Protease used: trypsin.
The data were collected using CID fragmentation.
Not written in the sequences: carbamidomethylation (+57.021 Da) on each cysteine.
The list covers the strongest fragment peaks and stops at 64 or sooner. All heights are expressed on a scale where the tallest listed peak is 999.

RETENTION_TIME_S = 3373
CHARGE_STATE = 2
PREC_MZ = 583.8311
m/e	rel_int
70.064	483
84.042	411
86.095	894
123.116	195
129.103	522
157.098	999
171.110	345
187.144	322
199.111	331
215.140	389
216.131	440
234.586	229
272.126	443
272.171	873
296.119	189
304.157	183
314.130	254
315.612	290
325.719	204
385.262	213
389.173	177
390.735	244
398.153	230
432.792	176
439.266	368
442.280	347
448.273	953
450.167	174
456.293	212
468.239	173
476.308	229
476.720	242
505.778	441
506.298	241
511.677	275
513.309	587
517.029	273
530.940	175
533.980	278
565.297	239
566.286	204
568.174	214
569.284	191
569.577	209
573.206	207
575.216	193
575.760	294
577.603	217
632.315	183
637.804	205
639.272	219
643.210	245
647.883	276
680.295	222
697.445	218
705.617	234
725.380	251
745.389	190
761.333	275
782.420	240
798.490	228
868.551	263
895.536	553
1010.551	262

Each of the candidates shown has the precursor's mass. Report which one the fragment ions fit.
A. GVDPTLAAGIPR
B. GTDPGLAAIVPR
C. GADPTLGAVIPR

The answer is A.

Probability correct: 99%
Annotated peaks:
- 272.171: y2 +PR
- 385.262: y3 +I
- 442.280: y4 +G
- 513.309: y5 +A
- 697.445: y7 +LA
- 798.490: y8 +T
- 895.536: y9 +P
- 448.273: y9++
- 1010.551: y10 +D
- 505.778: y10++
- 157.098: b2 +GV
- 272.126: b3 +D
- 725.380: b8
- 390.735: y8-H2O++
- 439.266: y9-H2O++
- 565.297: b6-H2O
- 129.103: a2
- 187.144: int. TL-CO
- 215.140: int. TL
- 70.064: immonium P
- 86.095: immonium L/I